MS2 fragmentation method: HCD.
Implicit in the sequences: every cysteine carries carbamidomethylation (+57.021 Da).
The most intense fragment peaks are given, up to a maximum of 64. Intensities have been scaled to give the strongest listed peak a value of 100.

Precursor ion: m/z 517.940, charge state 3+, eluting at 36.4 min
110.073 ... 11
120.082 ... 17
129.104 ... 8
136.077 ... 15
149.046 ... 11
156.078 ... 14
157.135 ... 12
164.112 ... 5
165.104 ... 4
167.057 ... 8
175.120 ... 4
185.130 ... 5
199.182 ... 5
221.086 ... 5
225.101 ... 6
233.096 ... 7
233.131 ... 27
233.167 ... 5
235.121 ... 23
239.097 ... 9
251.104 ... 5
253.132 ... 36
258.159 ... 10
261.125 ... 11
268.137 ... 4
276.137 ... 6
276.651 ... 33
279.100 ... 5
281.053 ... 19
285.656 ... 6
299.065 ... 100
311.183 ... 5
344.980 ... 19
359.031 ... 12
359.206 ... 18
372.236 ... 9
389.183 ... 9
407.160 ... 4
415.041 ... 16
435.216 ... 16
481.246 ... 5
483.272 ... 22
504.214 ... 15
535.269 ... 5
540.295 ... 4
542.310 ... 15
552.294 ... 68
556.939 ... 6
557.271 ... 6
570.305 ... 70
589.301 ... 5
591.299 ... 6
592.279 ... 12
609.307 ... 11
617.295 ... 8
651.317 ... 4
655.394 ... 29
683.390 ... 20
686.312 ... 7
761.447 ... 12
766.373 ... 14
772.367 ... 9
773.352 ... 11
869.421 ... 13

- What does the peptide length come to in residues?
  Number of residues: 13.

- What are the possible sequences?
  {"RTPQSIPYQDLPH": 0.99}

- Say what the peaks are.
  immonium H = 110.073; immonium Y = 136.077; y1 = 156.078; int. PY-28 = 233.131; y2-18 = 235.121; y2 = 253.132; b2 = 258.159; int. PY = 261.125; b5-18^2 = 276.651; b5^2 = 285.656; int. PYQ = 389.183; int. YQD = 407.160; y7^2 = 435.216; y4 = 481.246; b4 = 483.272; int. PYQD = 504.214; y9^2 = 535.269; a5 = 542.310; b5-18 = 552.294; b5 = 570.305; y5-18 = 591.299; y5-17 = 592.279; y5 = 609.307; int. PYQDL = 617.295; a6 = 655.394; b6 = 683.390; y6 = 772.367; y7 = 869.421

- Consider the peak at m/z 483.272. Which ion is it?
  The peak at m/z 483.272 is assigned to b4, which represents the first 4 residues (RTPQ), charge 1+.